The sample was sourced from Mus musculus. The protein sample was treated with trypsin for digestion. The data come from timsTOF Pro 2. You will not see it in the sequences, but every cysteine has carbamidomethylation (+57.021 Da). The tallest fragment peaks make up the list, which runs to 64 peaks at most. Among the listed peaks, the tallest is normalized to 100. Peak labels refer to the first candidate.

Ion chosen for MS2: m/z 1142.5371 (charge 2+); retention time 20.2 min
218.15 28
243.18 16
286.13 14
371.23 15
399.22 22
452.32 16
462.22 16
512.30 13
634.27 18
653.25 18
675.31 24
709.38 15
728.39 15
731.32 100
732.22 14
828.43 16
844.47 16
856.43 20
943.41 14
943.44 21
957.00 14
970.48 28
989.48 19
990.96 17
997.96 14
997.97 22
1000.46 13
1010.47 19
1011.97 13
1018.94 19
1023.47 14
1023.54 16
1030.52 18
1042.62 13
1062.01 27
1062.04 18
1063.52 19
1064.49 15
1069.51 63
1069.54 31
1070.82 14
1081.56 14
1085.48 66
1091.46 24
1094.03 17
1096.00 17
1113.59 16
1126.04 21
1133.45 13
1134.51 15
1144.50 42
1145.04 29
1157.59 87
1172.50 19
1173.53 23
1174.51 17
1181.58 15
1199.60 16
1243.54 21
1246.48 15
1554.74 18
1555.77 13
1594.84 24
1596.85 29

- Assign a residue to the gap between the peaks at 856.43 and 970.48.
  With a residue mass of 114.04, asparagine (N) matches the gap of 114.05.

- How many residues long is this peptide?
  Length: 22 residues.

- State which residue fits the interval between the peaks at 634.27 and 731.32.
  Difference 97.05, in line with proline (P) (residue mass 97.05).

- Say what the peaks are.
  218.15: y2 | 286.13: b3 | 371.23: a4 | 399.22: b4 | 462.22: y4 | 512.30: b5 | 634.27: y6 | 709.38: b7-H2O | 731.32: y7 | 856.43: b8 | 943.41: y18^2 | 970.48: b9 | 990.96: y19-H2O^2 | 1069.51: y21-NH3^2 | 1085.48: y10 | 1172.50: y11 | 1181.58: b12-H2O | 1199.60: b12 | 1243.54: y12

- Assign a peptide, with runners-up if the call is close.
  EGVILTNENAASPEQPGDEDAK
Reliability: secure, 99%

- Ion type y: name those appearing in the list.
  y2, y4, y6, y7, y10, y11, y12 and y18.

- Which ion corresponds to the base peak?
  m/z 731.32: y7, the last 7 residues (PGDEDAK), charge 1+.

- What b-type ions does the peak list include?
  b3, b4, b5, b8, b9 and b12.

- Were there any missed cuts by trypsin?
  Zero.